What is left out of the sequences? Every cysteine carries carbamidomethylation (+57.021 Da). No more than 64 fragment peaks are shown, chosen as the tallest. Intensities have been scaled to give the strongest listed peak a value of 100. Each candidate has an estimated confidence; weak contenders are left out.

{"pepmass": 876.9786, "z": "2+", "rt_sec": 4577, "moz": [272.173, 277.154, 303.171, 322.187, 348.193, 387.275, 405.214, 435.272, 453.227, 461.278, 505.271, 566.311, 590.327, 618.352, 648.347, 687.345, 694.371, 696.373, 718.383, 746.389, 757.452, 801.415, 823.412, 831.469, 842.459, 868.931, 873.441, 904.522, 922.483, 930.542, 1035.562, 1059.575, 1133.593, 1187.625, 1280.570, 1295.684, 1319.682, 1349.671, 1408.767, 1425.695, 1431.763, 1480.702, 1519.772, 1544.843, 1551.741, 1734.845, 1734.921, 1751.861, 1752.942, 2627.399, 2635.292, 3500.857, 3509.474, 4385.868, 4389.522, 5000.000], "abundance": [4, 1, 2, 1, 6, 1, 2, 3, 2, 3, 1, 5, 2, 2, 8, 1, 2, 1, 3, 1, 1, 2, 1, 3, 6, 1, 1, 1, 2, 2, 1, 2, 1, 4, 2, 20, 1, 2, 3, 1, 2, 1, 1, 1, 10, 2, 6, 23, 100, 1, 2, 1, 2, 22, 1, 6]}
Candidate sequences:
1) HALLMQEVIQQLSSR (confidence 90%)
Elemental formula: C75H129N23O23S; Calculated monoisotopic mass: 1751.9352 Da; Share of listed intensity explained: 46%; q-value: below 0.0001; Observed mass: 1751.943 Da; Order not fixed by the main ion series: H1-A2, Q11-R15
Peak annotations: {"b3": 322.187, "b4": 435.272, "b8-NH3++": 453.227, "b5": 566.311, "y5": 590.327, "b6": 694.371, "y6": 718.383, "b7": 823.412, "y7": 831.469, "b8": 922.483, "y8": 930.542, "b9": 1035.562, "y9": 1059.575, "y10": 1187.625, "y12": 1431.763, "y13": 1544.843, "precursor": 1752.942}

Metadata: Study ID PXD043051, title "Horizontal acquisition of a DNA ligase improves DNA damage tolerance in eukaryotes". Sample source (organism): Adineta vaga. Conditions of this sample: material: whole animal soluble protein extract. Enzyme used for proteolysis: trypsin. Instrument of acquisition: timsTOF Pro.